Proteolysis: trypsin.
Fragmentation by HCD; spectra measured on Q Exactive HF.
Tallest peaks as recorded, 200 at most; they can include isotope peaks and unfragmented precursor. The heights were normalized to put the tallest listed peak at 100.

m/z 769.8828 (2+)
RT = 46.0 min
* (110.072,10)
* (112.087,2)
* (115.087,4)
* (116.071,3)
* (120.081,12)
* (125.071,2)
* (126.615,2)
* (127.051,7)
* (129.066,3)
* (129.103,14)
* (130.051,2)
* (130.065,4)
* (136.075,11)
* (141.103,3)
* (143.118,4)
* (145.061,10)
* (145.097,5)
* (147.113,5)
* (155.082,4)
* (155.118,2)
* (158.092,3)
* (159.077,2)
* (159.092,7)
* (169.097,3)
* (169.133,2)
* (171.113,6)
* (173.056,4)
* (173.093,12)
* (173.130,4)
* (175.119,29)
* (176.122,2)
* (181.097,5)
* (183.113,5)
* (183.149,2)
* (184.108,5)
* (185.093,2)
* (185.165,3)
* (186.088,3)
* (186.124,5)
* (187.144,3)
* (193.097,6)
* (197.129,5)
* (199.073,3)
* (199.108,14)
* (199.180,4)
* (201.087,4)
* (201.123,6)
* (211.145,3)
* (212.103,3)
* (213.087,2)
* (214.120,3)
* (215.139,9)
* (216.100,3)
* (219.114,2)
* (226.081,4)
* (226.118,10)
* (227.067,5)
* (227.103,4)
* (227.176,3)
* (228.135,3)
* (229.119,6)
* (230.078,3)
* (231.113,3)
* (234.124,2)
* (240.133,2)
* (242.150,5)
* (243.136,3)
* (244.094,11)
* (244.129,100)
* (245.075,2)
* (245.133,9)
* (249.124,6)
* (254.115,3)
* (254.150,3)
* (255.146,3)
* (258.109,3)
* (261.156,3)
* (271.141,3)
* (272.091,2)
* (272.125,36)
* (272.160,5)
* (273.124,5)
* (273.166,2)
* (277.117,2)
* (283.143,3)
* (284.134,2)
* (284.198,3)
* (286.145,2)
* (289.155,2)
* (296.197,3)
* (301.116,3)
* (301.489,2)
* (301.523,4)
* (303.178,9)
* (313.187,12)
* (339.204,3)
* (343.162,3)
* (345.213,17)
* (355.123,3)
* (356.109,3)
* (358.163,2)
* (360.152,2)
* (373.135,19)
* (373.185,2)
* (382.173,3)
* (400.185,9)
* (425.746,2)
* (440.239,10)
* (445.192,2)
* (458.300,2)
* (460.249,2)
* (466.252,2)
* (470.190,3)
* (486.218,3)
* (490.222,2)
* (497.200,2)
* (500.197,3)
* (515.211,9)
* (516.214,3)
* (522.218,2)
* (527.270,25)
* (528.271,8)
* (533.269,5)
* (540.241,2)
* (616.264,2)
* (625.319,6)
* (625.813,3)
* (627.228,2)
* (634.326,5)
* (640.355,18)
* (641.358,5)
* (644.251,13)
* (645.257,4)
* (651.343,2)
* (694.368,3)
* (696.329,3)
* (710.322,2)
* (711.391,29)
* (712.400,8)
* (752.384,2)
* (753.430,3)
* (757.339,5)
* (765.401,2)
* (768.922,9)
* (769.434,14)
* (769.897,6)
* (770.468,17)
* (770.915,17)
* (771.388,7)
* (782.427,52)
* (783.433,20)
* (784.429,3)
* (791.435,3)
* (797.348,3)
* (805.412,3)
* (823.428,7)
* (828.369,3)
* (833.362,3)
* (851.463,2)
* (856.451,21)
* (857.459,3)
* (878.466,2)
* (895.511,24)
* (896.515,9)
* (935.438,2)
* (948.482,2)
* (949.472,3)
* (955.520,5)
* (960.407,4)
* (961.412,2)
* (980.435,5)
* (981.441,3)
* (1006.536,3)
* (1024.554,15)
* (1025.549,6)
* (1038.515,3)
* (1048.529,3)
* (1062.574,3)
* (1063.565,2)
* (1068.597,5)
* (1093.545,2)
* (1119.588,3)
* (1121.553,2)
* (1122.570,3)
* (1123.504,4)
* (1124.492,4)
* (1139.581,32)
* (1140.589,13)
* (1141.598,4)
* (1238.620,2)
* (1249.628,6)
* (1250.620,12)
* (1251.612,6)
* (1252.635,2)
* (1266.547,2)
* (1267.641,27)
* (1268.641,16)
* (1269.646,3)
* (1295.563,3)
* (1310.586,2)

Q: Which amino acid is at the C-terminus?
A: It is arginine (R).

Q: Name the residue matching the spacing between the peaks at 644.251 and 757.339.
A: Spacing 113.088 -> leucine or isoleucine (L/I), residue mass 113.084.

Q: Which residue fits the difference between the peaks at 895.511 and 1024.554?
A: A difference of 129.043 is observed; it matches glutamate (E), residue mass 129.043.

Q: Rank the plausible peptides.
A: [+57.0215]-DVQDEIAALSHQR (prob. 85%); else anything else (prob. 15%)

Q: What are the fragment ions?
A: a2 244.13, y7 782.43, b2 272.13, y10 1139.58, y1 175.12, y6 711.39, y11 1267.64, y4 527.27, y8 895.51, y7 13C 783.43, internal QDE 373.14, y5 640.36, y11 13C 1268.64, y9 1024.55, y10 13C 1140.59, b5 644.25, y11-NH3 1250.62, internal QD 244.09, imm. H 110.07, a1 145.06, y3 440.24, a2 13C 245.13, internal EI-CO 215.14, b4 515.21, y8 13C 896.52, b3 400.19, y2 303.18, y6 13C 712.40, y4 13C 528.27, y9 13C 1025.55, y11-H2O++ 625.32, internal LS 201.12, y11-H2O 1249.63, internal ALS 272.16, internal LS-H2O 183.11, b6 757.34, y11++ 634.33, y5 13C 641.36, internal DE-H2O 227.07, b5 13C 645.26, y10 13C2 1141.60, internal LS-CO 173.13, b1 173.06, internal VQ 228.14, internal QDE-H2O 355.12, y11 13C2 1269.65, y1-NH3 158.09, internal QDEI 486.22, internal VQD 343.16, b7 828.37, y9-H2O 1006.54, internal ALS-H2O 254.15, b4 13C 516.21, b3-H2O 382.17, internal EI 243.14, y6-NH3 694.37, b2-H2O 254.12, internal QD-CO 216.10, y1 13C 176.12, y7-NH3 765.40, internal DE 245.08, imm. R-NH3 112.09, b4-H2O 497.20, b5-NH3 627.23, internal ALS 13C 273.17, internal DEI 358.16

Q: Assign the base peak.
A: The signal at m/z 244.129 corresponds to a2, namely the first 2 residues (DV), charge 1+, minus CO.